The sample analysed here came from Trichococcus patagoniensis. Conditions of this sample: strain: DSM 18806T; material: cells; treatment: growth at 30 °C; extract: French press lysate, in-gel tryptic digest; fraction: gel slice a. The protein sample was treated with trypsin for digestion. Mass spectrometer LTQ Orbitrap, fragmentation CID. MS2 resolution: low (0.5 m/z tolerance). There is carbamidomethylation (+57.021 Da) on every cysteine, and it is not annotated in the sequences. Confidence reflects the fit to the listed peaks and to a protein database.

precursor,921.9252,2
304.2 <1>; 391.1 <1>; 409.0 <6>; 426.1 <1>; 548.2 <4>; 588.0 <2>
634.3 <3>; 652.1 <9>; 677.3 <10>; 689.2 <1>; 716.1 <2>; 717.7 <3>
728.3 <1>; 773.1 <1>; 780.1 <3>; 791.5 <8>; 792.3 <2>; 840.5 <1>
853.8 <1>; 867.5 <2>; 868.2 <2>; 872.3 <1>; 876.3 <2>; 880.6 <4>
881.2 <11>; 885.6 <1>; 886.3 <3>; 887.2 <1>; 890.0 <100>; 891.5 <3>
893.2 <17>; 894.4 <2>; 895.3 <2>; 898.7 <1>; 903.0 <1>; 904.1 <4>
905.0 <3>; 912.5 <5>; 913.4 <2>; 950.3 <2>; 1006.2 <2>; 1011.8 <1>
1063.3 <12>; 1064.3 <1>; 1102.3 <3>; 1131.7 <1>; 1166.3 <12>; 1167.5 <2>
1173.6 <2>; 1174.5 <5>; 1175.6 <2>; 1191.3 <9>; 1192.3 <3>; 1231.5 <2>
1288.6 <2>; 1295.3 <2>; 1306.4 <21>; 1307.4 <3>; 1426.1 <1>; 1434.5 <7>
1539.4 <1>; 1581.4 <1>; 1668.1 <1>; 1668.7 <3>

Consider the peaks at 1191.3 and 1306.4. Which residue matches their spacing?
The residue mass of aspartate (D) is 115.0, which matches the gap of 115.1.

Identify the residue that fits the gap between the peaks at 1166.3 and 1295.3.
The gap comes to 129.0. The residue that fits is glutamate (E), residue mass 129.0.

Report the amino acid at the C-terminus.
The residue is arginine (R).

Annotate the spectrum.
548.2 is y4; 677.3 is y5; 893.2 is y7; 1063.3 is y9; 1191.3 is y10; 1306.4 is y11; 1434.5 is y12; 717.7 is y12++; 791.5 is y13++; 409.0 is b3; 652.1 is b5; 780.1 is b6; 950.3 is b8; 1166.3 is b10; 1295.3 is b11; 1668.7 is b14; 876.3 is y7-NH3; 1174.5 is y10-NH3; 1064.3 is y9 13C; 1175.6 is y10-NH3 13C; 1192.3 is y10 13C; 1307.4 is y11 13C

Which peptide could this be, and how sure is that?
M[Oxidation]NFKDQGITDEMLER
Est. probability: 99%

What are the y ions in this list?
y4, y5, y7, y9, y10, y11, y12 and y13.

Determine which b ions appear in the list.
b3, b5, b6, b8, b10, b11 and b14.

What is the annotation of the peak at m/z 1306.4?
The peak at m/z 1306.4 is the ion y11, which here means the last 11 residues (DQGITDEMLER), charge 1+.

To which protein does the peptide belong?
Aldehyde-alcohol dehydrogenase (C8U37_1337, A0A2T5I843), residues 816 to 830.